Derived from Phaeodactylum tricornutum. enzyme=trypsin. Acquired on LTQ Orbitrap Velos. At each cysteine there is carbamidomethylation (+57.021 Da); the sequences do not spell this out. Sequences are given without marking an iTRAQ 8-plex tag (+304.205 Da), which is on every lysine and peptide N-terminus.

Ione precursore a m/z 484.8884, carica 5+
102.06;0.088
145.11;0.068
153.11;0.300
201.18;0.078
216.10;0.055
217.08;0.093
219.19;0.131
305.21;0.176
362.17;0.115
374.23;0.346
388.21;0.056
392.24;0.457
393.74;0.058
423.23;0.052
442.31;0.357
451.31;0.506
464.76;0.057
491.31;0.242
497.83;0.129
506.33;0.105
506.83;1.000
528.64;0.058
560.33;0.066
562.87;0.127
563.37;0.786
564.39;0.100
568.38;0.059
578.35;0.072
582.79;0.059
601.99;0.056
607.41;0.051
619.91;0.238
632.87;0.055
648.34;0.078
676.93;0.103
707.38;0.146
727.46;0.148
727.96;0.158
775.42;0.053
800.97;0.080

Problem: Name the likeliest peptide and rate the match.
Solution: SVSELM(+15.99)TNIIEKK [99%]

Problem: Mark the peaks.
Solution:
y_1	451.31
y_2 2+	442.31
y_3 2+	506.83
y_4 2+	563.37
y_5 2+	619.91
y_6 2+	676.93
y_7 2+	727.46
y_8 2+	800.97
b_1	392.24
b_2	491.31
b_3	578.35
b_4	707.38
y_3-H2O 2+	497.83
b_3-H2O	560.33
int(TN)	216.10
int(SE)	217.08
int(LM(+15.99)T)	362.17
imm(E)	102.06
y_7 2+ isotope	727.96

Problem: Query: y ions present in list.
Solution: y1, y2, y3, y4, y5, y6, y7 and y8.

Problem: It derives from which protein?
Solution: Uncharacterized protein (PTTT1_LOCUS12891, A0A8J9S1Z5), residues 324 to 336.

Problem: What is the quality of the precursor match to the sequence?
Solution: Error in ppm: -2.8 (calculated m/z 484.8898).

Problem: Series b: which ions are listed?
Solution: b1, b2, b3 and b4.